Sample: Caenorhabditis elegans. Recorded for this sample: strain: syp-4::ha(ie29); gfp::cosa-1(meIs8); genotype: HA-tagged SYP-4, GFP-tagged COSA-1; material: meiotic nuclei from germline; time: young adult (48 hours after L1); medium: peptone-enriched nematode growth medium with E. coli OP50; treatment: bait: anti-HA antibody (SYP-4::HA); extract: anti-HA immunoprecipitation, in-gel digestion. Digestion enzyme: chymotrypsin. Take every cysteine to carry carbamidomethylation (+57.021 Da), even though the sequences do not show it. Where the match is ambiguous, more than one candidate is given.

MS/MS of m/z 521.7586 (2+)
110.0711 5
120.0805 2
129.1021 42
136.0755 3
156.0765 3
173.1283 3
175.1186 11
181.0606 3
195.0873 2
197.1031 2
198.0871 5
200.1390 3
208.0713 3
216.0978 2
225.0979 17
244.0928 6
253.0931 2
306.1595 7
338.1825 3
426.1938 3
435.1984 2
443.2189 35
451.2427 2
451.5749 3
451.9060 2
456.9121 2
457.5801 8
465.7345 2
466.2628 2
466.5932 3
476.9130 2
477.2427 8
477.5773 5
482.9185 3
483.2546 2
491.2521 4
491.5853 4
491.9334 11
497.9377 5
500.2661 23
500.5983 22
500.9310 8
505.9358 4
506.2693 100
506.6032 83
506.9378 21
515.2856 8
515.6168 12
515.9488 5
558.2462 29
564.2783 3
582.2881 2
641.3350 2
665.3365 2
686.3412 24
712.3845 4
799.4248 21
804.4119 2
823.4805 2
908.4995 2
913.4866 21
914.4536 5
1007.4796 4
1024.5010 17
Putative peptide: QDLKDHMR, 99%
Modifications: none | Precursor error: +0.1 ppm | Backbone bonds with an ion: 7 of 7 | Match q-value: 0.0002 | Source protein: Probable splicing factor, arginine/serine-rich 3 (rsp-3, Q9NEW6) | Precursor neutral mass: 1041.503 Da | Order not shown by the fragments: none
Matched peaks: 443.2189 y3, 558.2462 y4, 686.3412 y5, 799.4248 y6, 175.1186 y1, 306.1595 y2, 244.0928 b2, 914.4536 y7, 110.0711 immonium H, 426.1938 y3-NH3, 216.0978 a2, 582.2881 b5-H2O